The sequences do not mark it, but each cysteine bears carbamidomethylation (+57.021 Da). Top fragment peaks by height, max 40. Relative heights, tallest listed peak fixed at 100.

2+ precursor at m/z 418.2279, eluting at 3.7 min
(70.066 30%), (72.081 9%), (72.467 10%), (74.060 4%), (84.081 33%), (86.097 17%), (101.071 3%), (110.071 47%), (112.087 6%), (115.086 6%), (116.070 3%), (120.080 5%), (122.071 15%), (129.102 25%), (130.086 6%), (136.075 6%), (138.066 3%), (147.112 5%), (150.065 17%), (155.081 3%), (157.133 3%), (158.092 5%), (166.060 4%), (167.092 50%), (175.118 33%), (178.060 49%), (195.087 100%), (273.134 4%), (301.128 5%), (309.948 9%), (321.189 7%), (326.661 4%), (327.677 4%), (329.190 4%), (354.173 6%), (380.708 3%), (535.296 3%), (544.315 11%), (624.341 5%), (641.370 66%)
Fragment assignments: 175.118 (y1); 544.315 (y5); 641.370 (y6); 321.189 (y6(2+)); 195.087 (b2); 158.092 (y1-NH3); 624.341 (y6-NH3); 167.092 (a2); 155.081 (internal PG); 354.173 (internal PGAQ); 70.066 (imm P); 86.097 (imm L/I); 101.071 (imm Q); 110.071 (imm H); 112.087 (imm R-NH3)
Candidate sequences:
1) GHPGAQIR [high]
Modifications: none; Mass error: -5.7 ppm; Bonds covered: 3 of 7; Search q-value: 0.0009; Stretches of unproven order: G1-H2, G4-I7

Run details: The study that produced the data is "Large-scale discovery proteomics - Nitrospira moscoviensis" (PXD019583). The sample analysed here came from Nitrospira moscoviensis. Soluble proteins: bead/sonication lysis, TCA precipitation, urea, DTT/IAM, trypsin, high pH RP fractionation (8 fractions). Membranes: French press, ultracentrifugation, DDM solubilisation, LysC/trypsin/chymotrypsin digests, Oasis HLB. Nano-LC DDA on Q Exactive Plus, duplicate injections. Experimental condition: run type: fraction series; strain: M-1; genome: NZ_CP011801.1; material: cells; medium: NOB mineral salts medium with nitrite; setting: membrane bioreactor, steady state; extract: soluble protein fraction, high pH reversed-phase fractionated; fraction: high pH fraction 3. The sample was digested using trypsin.